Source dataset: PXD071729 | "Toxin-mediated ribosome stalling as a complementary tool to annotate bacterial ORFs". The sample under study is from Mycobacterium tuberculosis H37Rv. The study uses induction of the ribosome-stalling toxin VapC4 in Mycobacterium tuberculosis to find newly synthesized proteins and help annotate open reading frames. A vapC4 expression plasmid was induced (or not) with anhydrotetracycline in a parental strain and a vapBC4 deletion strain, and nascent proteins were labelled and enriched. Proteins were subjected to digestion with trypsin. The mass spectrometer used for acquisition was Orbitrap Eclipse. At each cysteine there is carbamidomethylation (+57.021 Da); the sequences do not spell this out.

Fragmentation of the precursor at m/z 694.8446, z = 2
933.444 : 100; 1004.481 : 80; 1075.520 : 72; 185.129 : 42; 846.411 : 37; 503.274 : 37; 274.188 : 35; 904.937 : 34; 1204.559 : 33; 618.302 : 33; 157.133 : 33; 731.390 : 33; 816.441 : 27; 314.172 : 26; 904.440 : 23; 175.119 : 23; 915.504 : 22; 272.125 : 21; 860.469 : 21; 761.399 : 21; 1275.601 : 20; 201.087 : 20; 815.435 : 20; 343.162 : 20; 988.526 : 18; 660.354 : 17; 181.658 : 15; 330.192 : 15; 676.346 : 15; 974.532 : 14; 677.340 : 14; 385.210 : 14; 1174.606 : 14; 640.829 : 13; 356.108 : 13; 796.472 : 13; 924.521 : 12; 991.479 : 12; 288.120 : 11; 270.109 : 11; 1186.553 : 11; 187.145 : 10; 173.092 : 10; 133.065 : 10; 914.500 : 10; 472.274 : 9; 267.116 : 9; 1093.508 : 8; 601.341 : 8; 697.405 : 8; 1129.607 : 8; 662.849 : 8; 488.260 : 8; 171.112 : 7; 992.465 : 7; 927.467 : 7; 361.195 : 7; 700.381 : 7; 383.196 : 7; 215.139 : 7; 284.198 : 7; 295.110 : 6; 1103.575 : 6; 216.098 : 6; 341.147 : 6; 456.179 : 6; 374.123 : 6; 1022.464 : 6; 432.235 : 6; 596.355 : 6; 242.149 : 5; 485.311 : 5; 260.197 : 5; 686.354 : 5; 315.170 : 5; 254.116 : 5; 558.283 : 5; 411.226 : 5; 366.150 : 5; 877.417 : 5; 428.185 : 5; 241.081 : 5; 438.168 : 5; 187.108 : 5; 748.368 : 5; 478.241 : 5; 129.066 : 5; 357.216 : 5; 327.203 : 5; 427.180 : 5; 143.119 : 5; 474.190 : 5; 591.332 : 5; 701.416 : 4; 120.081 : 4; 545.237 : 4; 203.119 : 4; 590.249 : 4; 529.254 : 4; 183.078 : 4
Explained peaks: 175.119 y1 +R, 361.195 y2 +W, 432.235 y3 +A, 503.274 y4 +A, 618.302 y5 +D, 731.390 y6 +I, 846.411 y7 +D, 933.444 y8 +S, 1004.481 y9 +A, 1075.520 y10 +A, 1204.559 y11 +E, 1275.601 y12 +A, 185.129 b2 +IA, 314.172 b3 +E, 385.210 b4 +A, 529.254 y10-H2O++, 1186.553 y11-H2O, 157.133 a2, 357.216 a4, 173.092 internal AE-CO, 183.078 internal AE-H2O, 201.087 internal AE, 254.116 internal AEA-H2O, 272.125 internal AEA, 343.162 internal AEAA
Leading candidate: IAEAASDIDAAWR
ID confidence: 99%
Intensity explained: 49%
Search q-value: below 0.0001
Likely interfering peptide: EEDVVDVINQAR (2+, m/z 693.85): 374.123 b3, 488.260 y4, 601.341 y5, 815.435 y7